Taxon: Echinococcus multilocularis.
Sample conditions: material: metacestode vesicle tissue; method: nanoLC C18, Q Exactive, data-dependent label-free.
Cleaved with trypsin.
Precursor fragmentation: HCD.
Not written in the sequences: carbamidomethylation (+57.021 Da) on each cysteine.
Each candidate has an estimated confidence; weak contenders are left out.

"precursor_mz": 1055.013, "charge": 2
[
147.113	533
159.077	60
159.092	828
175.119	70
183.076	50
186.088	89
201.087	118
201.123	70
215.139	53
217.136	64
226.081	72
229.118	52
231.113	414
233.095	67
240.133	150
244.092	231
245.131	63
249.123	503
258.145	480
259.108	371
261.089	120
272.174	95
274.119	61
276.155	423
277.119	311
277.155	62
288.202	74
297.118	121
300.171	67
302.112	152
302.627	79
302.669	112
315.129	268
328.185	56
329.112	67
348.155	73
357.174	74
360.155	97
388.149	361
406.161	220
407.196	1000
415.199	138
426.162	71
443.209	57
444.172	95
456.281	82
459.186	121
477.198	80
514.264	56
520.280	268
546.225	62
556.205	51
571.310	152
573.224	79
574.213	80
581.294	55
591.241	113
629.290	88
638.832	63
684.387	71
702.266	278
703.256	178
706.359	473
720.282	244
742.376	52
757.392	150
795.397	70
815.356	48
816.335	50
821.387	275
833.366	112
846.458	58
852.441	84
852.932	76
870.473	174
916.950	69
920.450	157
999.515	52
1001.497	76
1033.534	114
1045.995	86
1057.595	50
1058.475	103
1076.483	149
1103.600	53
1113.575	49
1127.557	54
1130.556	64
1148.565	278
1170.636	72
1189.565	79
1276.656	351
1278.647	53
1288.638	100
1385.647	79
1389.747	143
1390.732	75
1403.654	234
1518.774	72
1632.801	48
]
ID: EFEANEIKDLVDWIMEK
P(correct): 99%
Modifications: none
Chemical formula: C95H145N21O31S
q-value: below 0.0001
Source protein: Armadillo type fold (EmuJ_000222600, A0A087W110)
Order not fixed by the main ion series: E1-F2
Marked peaks: 407.196 y3, 159.092 immonium W, 147.113 y1, 249.123 a2, 258.145 y2-H2O, 706.359 y5, 276.155 y2, 259.108 b2-H2O, 388.149 b3-H2O, 1276.656 y10, 277.119 b2, 702.266 b6-H2O, 1148.565 y9, 821.387 y6, 315.129 internal EAN, 520.280 y4, 720.282 b6, 1403.654 b12, 244.092 internal NE, 406.161 b3, 703.256 b6-NH3, 920.450 y7, 302.112 internal DW, 1076.483 b9, 1389.747 y11, 415.199 internal DWI, 459.186 b4-H2O, 297.118 internal EAN-H2O, 261.089 internal ME, 201.087 internal EA, 1033.534 y8, 591.241 b5, 833.366 b7, 1058.475 b9-H2O, 1288.638 b11, 444.172 internal EANE, 272.174 internal WI-CO, 186.088 internal AN, 1045.995 precursor-H2O++, 852.441 y14++, 456.281 internal KDLV, 574.213 b5-NH3, 477.198 b4, 573.224 b5-H2O, 1385.647 b12-H2O, 1189.565 b10, 357.174 internal NEI, 348.155 internal FEA, 226.081 internal NE-H2O, 1518.774 y12, 201.123 internal DL-CO, 916.950 y15++, 300.171 internal WI, 233.095 internal ME-CO, 217.136 internal IM-CO, 1130.556 y9-H2O, 245.131 internal IM, 638.832 y10++, 274.119 internal DW-CO, 328.185 internal DLV, 514.264 internal LVDW, 229.118 internal DL, 816.335 b7-NH3, 183.076 internal EA-H2O, 815.356 b7-H2O